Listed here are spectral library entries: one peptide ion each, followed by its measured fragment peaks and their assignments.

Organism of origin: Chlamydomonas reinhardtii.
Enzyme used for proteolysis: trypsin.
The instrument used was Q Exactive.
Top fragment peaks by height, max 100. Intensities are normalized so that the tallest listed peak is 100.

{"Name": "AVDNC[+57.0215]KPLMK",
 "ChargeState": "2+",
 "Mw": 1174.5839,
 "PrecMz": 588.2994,
 "mz": [143.118, 171.113, 488.291, 147.113, 129.103, 84.081, 278.154, 130.087, 1005.491, 104.053, 988.447, 890.457, 133.043, 289.132, 286.140, 616.391, 757.423, 317.422, 258.433, 230.079, 132.077, 105.034, 388.709],
 "I": [100, 35, 31, 27, 21, 17, 15, 15, 13, 7, 6, 6, 6, 5, 5, 5, 4, 4, 4, 4, 4, 4, 3],
 "ion": ["a2", "b2", "y4", "y1", "y1-18", "Imm-K-17", "y2", "y1-17", "y8", "Imm-M", "", "y7", "Imm-C(cam)", "internal C[+57.0215]K", "b3", "y5", "", "", "", "internal DN", "", "", "y6^2+"]}
ID confidence: 0.99

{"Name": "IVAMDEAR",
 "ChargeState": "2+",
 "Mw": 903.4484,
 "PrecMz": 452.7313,
 "mz": [86.097, 185.165, 692.303, 213.160, 72.081, 246.156, 375.199, 175.119, 621.266, 490.226, 284.197, 68.581, 175.090, 69.071, 143.118, 791.363, 171.113, 229.129, 127.087, 246.132, 245.077],
 "I": [100, 71, 26, 25, 20, 13, 10, 7, 6, 5, 4, 4, 3, 2, 2, 2, 2, 2, 1, 1, 1],
 "ion": ["Imm-L/I", "a2", "y6", "b2", "Imm-V", "y2", "y3", "y1", "y5", "y4", "b3", "", "", "", "internal VA-28", "", "internal VA", "y2-17", "", "", "internal DE"]}
ID confidence: 0.99

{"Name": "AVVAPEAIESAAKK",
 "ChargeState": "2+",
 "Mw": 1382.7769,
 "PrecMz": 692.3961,
 "mz": [171.113, 270.182, 1043.578, 143.118, 1044.569, 129.102, 1114.604, 225.160, 341.219, 147.112, 633.347, 817.475, 504.312, 298.140, 313.220, 769.370, 540.259, 227.103, 1150.153, 396.813, 169.098, 186.881, 114.995, 258.489, 199.343],
 "I": [100, 92, 58, 52, 21, 20, 19, 15, 14, 11, 9, 9, 9, 8, 8, 7, 6, 6, 6, 6, 6, 6, 5, 5, 5],
 "ion": ["b2", "b3", "y10", "a2", "", "y1-18", "y11", "", "b4", "y1", "y6", "y8", "y5", "internal APE", "a4", "", "", "internal PE", "", "", "internal AP", "", "", "", ""]}
ID confidence: 0.99